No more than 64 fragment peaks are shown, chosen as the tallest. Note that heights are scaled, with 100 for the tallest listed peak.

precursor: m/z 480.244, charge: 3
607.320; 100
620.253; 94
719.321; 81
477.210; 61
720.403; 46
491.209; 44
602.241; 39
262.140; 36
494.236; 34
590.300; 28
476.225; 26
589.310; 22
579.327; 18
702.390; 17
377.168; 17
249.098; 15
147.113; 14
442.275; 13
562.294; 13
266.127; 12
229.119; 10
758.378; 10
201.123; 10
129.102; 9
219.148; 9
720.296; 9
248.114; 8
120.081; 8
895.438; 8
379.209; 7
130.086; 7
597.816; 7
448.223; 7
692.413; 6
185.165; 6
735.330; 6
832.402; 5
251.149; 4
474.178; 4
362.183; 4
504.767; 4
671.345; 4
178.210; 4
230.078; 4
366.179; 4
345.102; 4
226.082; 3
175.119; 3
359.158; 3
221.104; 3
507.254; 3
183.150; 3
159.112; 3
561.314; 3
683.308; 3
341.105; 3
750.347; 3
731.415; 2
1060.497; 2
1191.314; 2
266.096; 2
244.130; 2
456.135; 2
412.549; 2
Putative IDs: {"QHLDLLVENDDK": "confident, 99%"}
Mods: none | Molecular formula: C61H99N17O23 | Monoisotopic mass: 1437.7100 Da | Bonds covered: 10 of 11 | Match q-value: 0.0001 | Precursor neutral mass: 1437.710 Da
Ion assignments:
607.320; 100 = b5
620.253; 94 = y5
719.321; 81 = y6
477.210; 61 = b4-17
720.403; 46 = b6
491.209; 44 = y4
602.241; 39 = y5-18
262.140; 36 = y2
494.236; 34 = b4
590.300; 28 = ?
476.225; 26 = b4-18
589.310; 22 = b5-18
579.327; 18 = a5
702.390; 17 = b6-18
377.168; 17 = y3
249.098; 15 = b2-17
147.113; 14 = y1
442.275; 13 = ?
562.294; 13 = ?
266.127; 12 = b2
229.119; 10 = internal-LD
758.378; 10 = ?
201.123; 10 = internal-LD-28
129.102; 9 = y1-18
219.148; 9 = ?
720.296; 9 = ?
248.114; 8 = b2-18
120.081; 8 = ?
895.438; 8 = ?
379.209; 7 = b3
130.086; 7 = y1-17
597.816; 7 = ?
448.223; 7 = ?
692.413; 6 = a6
185.165; 6 = ?
735.330; 6 = ?
832.402; 5 = y7
251.149; 4 = internal-HL
474.178; 4 = y4-17
362.183; 4 = b3-17
504.767; 4 = ?
671.345; 4 = ?
178.210; 4 = ?
230.078; 4 = internal-ND
366.179; 4 = internal-HLD
345.102; 4 = internal-NDD
226.082; 3 = ?
175.119; 3 = ?
359.158; 3 = y3-18
221.104; 3 = ?
507.254; 3 = ?
183.150; 3 = ?
159.112; 3 = ?
561.314; 3 = ?
683.308; 3 = ?
341.105; 3 = ?
750.347; 3 = ?
731.415; 2 = ?
1060.497; 2 = ?
1191.314; 2 = ?
266.096; 2 = ?
244.130; 2 = y2-18
456.135; 2 = ?
412.549; 2 = ?

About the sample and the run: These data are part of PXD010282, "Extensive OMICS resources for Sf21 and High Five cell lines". The study's record names Spodoptera frugiperda and Trichoplusia ni. Sample conditions: strain: High Five; material: cells; extract: tryptic peptides, high pH reversed-phase prefractionated; method: MaxQuant Andromeda peak list, HCD FTMS. Proteolysis was carried out with trypsin. The software merged each recognised isotope cluster into one peak at charge 1.